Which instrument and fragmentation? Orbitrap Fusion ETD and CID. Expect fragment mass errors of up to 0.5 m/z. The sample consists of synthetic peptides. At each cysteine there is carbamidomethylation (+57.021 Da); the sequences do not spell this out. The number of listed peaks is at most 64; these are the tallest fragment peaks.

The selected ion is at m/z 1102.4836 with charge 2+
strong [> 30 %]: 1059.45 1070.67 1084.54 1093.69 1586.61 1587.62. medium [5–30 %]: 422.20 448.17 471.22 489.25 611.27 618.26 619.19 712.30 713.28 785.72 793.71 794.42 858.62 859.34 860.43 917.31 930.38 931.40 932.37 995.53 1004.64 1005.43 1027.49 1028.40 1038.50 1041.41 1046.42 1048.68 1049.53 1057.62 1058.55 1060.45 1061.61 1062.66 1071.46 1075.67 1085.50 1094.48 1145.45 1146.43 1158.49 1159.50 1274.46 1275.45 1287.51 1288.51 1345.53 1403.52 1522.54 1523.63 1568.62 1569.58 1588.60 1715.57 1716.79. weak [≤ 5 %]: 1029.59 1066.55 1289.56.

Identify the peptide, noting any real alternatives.
PVYEEPSDEVEAM(+15.99)TYLCR [secure]

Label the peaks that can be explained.
448.17  y3
611.27  y4
712.30  y5
859.34  y6
930.38  y7
1059.45  y8
1158.49  y9
1287.51  y10
1586.61  y13
793.71  y13++
1715.57  y14
858.62  y14++
1004.64  y16++
489.25  b4
618.26  b5
917.31  b8
1046.42  b9
1145.45  b10
1274.46  b11
1345.53  b12
1041.41  y8-H2O
1568.62  y13-H2O
1569.58  y13-NH3
995.53  y16-H2O++
471.22  b4-H2O
1028.40  b9-H2O
1093.69  prec-H2O++
619.19  b5 isotope
860.43  y6 isotope
931.40  y7 isotope
1060.45  y8 isotope
1146.43  b10 isotope
1159.50  y9 isotope
1275.45  b11 isotope
1288.51  y10 isotope
1587.62  y13 isotope

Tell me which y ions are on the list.
y3, y4, y5, y6, y7, y8, y9, y10, y13, y14 and y16.

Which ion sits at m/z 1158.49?
The peak at m/z 1158.49 is the ion y9, which here means the last 9 residues (VEAMTYLCR), charge 1+.